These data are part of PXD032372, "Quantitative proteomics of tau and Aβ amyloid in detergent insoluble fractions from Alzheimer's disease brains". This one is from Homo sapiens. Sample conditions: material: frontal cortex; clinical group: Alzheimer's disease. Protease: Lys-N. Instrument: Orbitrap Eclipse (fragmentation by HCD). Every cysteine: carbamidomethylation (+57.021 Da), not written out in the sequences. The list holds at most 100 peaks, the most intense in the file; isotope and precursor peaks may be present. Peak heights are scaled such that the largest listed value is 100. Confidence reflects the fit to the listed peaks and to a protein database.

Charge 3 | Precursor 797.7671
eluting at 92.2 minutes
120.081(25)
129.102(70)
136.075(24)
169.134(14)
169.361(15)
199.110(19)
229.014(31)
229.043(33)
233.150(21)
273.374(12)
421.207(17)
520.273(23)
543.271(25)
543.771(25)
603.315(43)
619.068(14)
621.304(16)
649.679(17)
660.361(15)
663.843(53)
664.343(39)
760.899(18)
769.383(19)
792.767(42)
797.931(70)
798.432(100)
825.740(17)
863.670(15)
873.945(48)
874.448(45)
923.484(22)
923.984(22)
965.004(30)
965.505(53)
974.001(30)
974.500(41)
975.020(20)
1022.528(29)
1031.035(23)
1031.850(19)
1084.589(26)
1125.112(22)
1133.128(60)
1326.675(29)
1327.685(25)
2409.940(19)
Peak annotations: 233.150 -> y2 +LT, 520.273 -> b9++, 1326.675 -> b11 +WT, 663.843 -> b11++, 760.899 -> b13++ +PP, 873.945 -> b15++ +PE, 923.484 -> b16++ +V, 974.001 -> b17++ +T, 1022.528 -> b9-NH3, 965.004 -> b17-H2O++, 421.207 -> int PPPE, 664.343 -> b11++ 13C, 874.448 -> b15++ 13C, 923.984 -> b16++ 13C, 965.505 -> b17-H2O++ 13C, 974.500 -> b17++ 13C, 1327.685 -> b11 13C
Best hit: KVREVSQPDWTPPPEVTLVLT
Confidence in the match: 90%
Molecular formula: C109H175N27O33
Calculated mass: 2390.2846 Da
Cleavages seen: 7 of 20